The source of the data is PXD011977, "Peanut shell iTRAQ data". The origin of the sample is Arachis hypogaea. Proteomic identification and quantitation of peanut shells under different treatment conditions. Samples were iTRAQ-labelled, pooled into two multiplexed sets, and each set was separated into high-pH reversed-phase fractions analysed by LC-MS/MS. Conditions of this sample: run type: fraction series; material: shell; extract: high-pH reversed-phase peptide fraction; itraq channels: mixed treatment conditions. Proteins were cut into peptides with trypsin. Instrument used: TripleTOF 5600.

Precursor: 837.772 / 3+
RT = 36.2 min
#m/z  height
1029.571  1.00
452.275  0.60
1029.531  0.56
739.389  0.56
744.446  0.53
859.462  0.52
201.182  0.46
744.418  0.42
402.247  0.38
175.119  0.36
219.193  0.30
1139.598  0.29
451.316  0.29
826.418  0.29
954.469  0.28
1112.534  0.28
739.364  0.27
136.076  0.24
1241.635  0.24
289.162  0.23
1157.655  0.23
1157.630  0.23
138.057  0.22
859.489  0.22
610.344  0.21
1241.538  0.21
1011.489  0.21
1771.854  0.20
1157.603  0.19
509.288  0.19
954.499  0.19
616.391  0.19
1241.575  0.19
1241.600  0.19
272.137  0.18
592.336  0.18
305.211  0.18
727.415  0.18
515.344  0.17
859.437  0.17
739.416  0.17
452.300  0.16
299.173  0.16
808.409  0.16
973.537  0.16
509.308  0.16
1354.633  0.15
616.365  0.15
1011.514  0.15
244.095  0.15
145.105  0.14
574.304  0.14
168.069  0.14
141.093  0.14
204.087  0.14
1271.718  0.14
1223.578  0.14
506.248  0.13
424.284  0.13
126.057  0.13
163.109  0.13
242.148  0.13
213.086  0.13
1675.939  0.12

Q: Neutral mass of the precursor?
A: 2510.294 Da, i.e. (m/z − 1.00728) × 3.

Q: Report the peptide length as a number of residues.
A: It has 20 residues.

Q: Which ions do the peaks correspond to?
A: y1 = 175.119, internal LQ = 242.148, internal DQ = 244.095, y2-NH3 = 272.137, y2 = 289.162, internal LQG = 299.173, intact tag = 305.211, y3 = 402.247, a1 = 424.284, b1 = 452.275, b2 = 509.308, b3-H2O = 592.336, b3 = 610.344, y6-NH3 = 727.415, b4 = 739.389, y6 = 744.446, b5-H2O = 808.409, b5 = 826.418, y7 = 859.462, b6 = 954.469, b7 = 1011.514, y9 = 1029.571, b8 = 1112.534, y10-H2O = 1139.598, y10 = 1157.630, b9-H2O = 1223.578, b9 = 1241.600

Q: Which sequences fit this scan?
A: (itraq8)-FGTESQGTELQGIDQTILNR - 0.99

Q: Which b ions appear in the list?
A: b1, b2, b3, b4, b5, b6, b7, b8 and b9.

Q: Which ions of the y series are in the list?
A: y1, y2, y3, y6, y7, y9 and y10.